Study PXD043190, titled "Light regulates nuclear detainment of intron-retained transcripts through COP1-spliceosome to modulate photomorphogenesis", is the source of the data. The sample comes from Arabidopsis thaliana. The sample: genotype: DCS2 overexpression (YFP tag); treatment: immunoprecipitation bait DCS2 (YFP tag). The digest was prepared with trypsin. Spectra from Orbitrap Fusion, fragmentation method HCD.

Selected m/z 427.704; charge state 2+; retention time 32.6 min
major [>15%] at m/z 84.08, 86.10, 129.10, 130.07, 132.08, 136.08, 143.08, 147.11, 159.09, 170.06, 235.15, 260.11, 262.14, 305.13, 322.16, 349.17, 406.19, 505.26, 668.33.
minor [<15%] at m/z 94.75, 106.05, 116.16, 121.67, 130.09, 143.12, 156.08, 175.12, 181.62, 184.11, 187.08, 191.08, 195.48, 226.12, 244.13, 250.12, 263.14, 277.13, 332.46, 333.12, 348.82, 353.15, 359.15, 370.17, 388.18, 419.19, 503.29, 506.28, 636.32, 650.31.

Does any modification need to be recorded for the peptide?
No reportable modification.

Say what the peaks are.
147.11 is y1, 262.14 is y2, 349.17 is y3, 406.19 is y4, 505.26 is y5, 668.33 is y6, 129.10 is y1-H2O, 130.09 is y1-NH3, 244.13 is y2-H2O, 388.18 is y4-H2O, 322.16 is a2, 419.19 is p-NH3^2+, 235.15 is internal-YV-CO, 263.14 is internal-YV, 84.08 is imm(K-NH3), 136.08 is imm(Y), 159.09 is imm(W)

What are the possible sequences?
WYVGSDK, near certain, 99%

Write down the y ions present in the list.
y1, y2, y3, y4, y5 and y6.

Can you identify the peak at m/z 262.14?
Peak at m/z 262.14, assigned y2: the last 2 residues (DK), charge 1+.